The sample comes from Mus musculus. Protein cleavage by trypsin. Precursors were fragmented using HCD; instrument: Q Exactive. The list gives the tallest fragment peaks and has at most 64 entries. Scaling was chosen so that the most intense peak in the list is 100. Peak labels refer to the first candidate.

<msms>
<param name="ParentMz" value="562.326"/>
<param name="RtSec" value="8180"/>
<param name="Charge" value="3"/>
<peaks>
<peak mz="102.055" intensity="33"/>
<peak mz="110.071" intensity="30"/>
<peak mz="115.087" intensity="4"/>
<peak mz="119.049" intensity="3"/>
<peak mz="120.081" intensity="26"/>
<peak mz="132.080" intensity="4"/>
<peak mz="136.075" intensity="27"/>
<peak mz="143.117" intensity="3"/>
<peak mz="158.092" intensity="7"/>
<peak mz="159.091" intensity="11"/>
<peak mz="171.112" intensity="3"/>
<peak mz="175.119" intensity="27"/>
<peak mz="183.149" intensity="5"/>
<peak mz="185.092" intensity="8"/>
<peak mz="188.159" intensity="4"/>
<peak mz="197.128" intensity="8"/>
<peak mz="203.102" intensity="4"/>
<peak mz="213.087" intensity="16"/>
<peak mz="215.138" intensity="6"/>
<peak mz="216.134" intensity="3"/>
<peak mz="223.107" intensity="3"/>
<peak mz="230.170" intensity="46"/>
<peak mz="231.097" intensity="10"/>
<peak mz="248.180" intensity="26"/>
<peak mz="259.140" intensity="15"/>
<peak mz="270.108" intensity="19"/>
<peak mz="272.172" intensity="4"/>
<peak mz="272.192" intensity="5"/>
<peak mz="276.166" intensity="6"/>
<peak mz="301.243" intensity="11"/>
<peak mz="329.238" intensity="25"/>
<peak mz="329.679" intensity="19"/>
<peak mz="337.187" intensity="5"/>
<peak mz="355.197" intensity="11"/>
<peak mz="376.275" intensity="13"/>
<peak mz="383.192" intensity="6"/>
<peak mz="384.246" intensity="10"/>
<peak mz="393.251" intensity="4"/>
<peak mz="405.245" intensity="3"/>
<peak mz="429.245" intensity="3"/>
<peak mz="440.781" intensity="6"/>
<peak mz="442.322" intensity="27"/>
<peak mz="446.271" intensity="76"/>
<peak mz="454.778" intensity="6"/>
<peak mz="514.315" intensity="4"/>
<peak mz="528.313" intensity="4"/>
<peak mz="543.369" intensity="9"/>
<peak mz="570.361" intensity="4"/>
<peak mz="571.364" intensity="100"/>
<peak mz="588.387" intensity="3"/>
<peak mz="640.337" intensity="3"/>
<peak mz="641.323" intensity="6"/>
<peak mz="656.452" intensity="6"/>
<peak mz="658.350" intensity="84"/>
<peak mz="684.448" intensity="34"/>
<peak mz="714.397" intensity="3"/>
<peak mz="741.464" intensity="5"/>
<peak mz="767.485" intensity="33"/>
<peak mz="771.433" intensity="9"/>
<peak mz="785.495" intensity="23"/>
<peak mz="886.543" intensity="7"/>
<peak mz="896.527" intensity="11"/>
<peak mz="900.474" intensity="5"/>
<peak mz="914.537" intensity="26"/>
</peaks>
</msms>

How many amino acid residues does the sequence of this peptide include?
It has 13 residues.

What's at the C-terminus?
Arginine, symbol R.

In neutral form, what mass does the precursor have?
That works out to 1683.956 Da: (m/z − 1.00728) × 3.

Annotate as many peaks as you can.
175.119 y1
276.166 y2
446.271 y4
658.350 y6
329.679 y6^2
771.433 y7
900.474 y8
329.238 b1
442.322 b2
571.364 b3
684.448 b4
785.495 b5
914.537 b6
158.092 y1-NH3
259.140 y2-NH3
429.245 y4-NH3
640.337 y6-H2O
641.323 y6-NH3
767.485 b5-H2O
896.527 b6-H2O
301.243 a1
543.369 a3
656.452 a4
886.543 a6
143.117 internal GI-CO
171.112 internal GI
185.092 internal PD-CO
197.128 internal IT-H2O
203.102 internal TE-CO
213.087 internal PD
215.138 internal IT
231.097 internal TE
270.108 internal PDG
383.192 internal LPDG
102.055 E immonium
230.170 intact tag

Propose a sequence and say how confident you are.
[+229.1629]-VLEITELPDGITR
How sure: secure, 99%
Close rivals: none in contention

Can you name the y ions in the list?
y1, y2, y4, y6, y7 and y8.

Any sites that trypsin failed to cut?
Missed sites: 0.

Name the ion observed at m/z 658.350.
mz=658.350; ion=y6; description=the last 6 residues (PDGITR), charge 1+

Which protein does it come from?
R3H domain containing 1 (R3hdm1, E9Q9Q2), residues 1020 to 1032.